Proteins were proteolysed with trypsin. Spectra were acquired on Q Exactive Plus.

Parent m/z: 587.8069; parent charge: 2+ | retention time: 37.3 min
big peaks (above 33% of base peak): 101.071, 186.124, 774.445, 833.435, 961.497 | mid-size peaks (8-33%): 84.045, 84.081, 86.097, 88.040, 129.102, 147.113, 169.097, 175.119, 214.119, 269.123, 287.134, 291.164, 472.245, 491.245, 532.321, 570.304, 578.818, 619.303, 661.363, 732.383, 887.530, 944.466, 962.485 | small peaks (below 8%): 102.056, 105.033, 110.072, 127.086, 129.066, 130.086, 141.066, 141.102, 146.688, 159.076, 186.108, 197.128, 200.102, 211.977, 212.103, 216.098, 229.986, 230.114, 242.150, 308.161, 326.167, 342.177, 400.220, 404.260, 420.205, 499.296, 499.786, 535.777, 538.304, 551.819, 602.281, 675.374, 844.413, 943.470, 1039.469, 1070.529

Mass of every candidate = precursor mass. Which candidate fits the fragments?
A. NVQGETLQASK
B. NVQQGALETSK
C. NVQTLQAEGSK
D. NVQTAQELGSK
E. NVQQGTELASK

Answer: C
The matched b and y ions number 5 for A, 5 for B, 10 for C, 8 for D and 5 for E.

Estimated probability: 99%
Assigned peaks:
  84.045 immonium E-H2O
  84.081 immonium K-NH3
  86.097 immonium L/I
  101.071 immonium Q
  102.056 immonium E
  129.102 y1-H2O
  130.086 y1-NH3
  147.113 y1
  186.124 a2
  200.102 internal QA
  212.103 internal QT-H2O
  214.119 b2
  230.114 internal QT
  242.150 internal LQ
  291.164 y3
  342.177 b3
  420.205 y4
  472.245 y9-H2O^2+
  491.245 y5
  538.304 b5-H2O
  602.281 y6-NH3
  619.303 y6
  732.383 y7
  833.435 y8
  943.470 y9-H2O
  944.466 y9-NH3
  961.497 y9